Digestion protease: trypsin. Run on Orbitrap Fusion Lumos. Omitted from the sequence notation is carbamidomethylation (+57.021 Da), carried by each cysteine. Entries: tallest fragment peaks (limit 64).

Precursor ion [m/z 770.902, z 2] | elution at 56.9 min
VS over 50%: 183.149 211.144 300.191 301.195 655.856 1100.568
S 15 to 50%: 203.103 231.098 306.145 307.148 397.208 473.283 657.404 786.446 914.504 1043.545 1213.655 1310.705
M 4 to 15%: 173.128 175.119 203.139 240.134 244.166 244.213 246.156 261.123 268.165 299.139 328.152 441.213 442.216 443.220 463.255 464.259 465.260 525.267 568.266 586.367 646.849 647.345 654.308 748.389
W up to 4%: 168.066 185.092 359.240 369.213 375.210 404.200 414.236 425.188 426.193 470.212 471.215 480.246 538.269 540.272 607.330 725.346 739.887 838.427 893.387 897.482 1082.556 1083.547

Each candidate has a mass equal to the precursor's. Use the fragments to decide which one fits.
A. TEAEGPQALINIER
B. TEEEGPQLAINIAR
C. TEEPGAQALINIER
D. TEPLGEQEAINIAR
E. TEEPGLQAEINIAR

TEPLGEQEAINIAR, listed as D.

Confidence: very strong
Peak assignments:
175.119  y(1)
183.149  PL-28 internal
203.103  a(2)
211.144  PL internal
231.098  b(2)
246.156  y(2)
268.165  PLG internal
328.152  b(3)
359.240  y(3)
397.208  EPLG internal
473.283  y(4)
480.246  b(5)-18
525.267  PLGEQ internal
586.367  y(5)
607.330  y(11)^2+
646.849  y(12)-18^2+
647.345  y(12)-17^2+
654.308  PLGEQE internal
655.856  y(12)^2+
657.404  y(6)
786.446  y(7)
897.482  y(8)-17
914.504  y(8)
1043.545  y(9)
1082.556  y(10)-18
1083.547  y(10)-17
1100.568  y(10)
1213.655  y(11)
1310.705  y(12)